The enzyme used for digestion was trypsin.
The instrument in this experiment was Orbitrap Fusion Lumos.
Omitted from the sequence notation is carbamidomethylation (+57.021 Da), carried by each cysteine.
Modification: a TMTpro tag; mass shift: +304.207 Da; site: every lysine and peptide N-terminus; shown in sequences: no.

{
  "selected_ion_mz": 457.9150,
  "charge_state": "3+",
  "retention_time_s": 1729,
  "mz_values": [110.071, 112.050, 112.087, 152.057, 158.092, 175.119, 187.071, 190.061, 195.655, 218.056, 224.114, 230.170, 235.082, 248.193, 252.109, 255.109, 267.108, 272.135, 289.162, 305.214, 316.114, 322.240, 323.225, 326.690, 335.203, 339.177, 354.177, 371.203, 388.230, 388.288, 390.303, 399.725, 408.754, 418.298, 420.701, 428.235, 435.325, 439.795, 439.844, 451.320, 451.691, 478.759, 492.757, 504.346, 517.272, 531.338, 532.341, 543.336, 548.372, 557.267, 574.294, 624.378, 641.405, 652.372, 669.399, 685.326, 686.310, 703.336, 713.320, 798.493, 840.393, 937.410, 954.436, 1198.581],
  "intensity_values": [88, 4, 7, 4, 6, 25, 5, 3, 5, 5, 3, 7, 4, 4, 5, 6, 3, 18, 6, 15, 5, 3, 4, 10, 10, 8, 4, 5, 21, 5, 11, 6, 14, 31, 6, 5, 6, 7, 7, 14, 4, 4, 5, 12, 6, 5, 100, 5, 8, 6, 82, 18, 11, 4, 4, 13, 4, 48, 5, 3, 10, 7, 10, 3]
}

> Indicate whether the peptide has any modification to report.
No modifications to list.

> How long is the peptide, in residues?
Its length is 9 residues.

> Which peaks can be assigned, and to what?
immonium H 110.071 | immonium R-NH3 112.087 | y(1)-NH3+ 158.092 | y(1)+ 175.119 | int(EG) 187.071 | int(NH-CO) 224.114 | int(NH) 252.109 | int(HE) 267.108 | y(2)-NH3+ 272.135 | y(2)+ 289.162 | cleaved tag 305.214 | int(EGE) 316.114 | b(3)-NH3++ 326.690 | b(3)++ 335.203 | y(3)-NH3+ 371.203 | y(3)+ 388.230 | a(1)+ 390.303 | b(4)++ 399.725 | b(1)+ 418.298 | y(7)++ 420.701 | b(5)++ 428.235 | b(6)++ 492.757 | a(2)+ 504.346 | y(4)+ 517.272 | b(2)+ 532.341 | y(5)-NH3+ 557.267 | y(5)+ 574.294 | a(3)+ 641.405 | b(3)-NH3+ 652.372 | b(3)+ 669.399 | y(6)-H2O+ 685.326 | y(6)-NH3+ 686.310 | y(6)+ 703.336 | y(7)+ 840.393 | y(8)-NH3+ 937.410 | y(8)+ 954.436

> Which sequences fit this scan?
INHEGEVNR
Confidence: 99%

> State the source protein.
Histone-binding protein RBBP4 (Rbbp4, Q60972), residues 121 to 129; the same sequence is also encoded elsewhere (other genes: 1).

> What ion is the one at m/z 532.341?
m/z 532.341 is identified as b(2)+, representing the first 2 residues (IN), charge 1+.